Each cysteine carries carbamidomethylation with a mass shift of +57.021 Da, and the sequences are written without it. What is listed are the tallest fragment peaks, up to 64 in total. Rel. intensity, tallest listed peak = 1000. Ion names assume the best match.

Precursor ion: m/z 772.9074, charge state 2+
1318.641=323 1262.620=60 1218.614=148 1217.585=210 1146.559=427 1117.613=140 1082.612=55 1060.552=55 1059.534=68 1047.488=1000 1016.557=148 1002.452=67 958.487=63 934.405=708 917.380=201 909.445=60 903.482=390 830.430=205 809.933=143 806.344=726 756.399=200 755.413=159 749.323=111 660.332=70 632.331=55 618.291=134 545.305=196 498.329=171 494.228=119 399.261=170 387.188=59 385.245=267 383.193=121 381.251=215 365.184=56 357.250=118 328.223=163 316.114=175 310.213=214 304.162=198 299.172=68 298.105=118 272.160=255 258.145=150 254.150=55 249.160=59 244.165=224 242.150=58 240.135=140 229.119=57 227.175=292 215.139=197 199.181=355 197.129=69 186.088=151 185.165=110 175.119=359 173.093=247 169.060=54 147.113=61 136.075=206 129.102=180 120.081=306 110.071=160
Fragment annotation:
y1 +R 175.119
y2 +E 304.162
y6 749.323
y7 +G 806.344
y8 +Q 934.405
y9 +I 1047.488
y10 +V 1146.559
y11 +A 1217.585
y12 +T 1318.641
b2 +IL 227.175
b3 +T 328.223
b4 +A 399.261
b5 +V 498.329
y8-NH3 917.380
b3-H2O 310.213
b4-H2O 381.251
a2 199.181
int(TA) 173.093
int(QG) 186.088
int(LT-H2O) 197.129
int(LT) 215.139
int(IQ) 242.150
int(TAV-H2O) 254.150
int(TAV) 272.160
int(IQG) 299.172
int(LTAV) 385.245
Peptide: ILTAVIQGMNAEER (confidence 0.99)
Modifications: none; Elemental formula: C65H113N19O22S; Matched intensity: 60%; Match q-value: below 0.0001; Observed mass: 1543.800 Da

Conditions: Source organism: Solanum lycopersicum. The sample: strain: Micro-Tom; material: stamens from 10 mm floral buds. Protease for the digest: trypsin. Source instrument: Q Exactive.